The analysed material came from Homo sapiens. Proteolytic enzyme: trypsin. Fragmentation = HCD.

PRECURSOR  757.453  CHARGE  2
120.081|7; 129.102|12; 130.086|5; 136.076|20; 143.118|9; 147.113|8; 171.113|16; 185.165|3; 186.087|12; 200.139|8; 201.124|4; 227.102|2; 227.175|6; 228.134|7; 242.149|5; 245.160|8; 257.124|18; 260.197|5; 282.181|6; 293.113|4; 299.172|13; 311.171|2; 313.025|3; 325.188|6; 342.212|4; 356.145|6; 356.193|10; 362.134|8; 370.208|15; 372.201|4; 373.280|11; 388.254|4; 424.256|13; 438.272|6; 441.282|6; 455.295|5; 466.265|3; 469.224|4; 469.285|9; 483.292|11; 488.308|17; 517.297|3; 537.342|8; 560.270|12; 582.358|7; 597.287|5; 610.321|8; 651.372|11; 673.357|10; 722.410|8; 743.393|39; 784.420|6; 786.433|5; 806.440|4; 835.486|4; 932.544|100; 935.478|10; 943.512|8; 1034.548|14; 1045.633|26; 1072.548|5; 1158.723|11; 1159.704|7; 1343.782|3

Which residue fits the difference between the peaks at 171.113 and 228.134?
A residue mass of 57.021, that of glycine (G), matches the observed gap of 57.021.

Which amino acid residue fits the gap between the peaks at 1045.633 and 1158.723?
Observed 113.090, residue mass 113.084, matched to leucine or isoleucine (L/I).

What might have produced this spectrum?
VAGQLLPLAYN(+0.98)LLK
Conf.: 99%

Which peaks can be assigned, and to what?
y1-H2O 129.102, y1-NH3 130.086, immonium Y 136.076, a2 143.118, y1 147.113, b2 171.113, GQ internal 186.087, a3 200.139, LL internal 227.175, b3 228.134, QL internal 242.149, AGQ internal 257.124, y2 260.197, PLA internal 282.181, GQL internal 299.172, b4 356.193, AGQL internal 370.208, y3 373.280, y4 488.308, PLAYN(+0.98) internal 560.270, b6 582.358, y5 651.372, PLAYN(+0.98)L internal 673.357, y6 722.410, y7 835.486, y8 932.544, y9 1045.633, y10 1158.723, y12 1343.782

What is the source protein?
Putative histone PARylation factor 1-like (A8MVJ9), residues 309 to 322 (other genes whose proteins hold it: 1).

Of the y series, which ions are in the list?
y1, y2, y3, y4, y5, y6, y7, y8, y9, y10 and y12.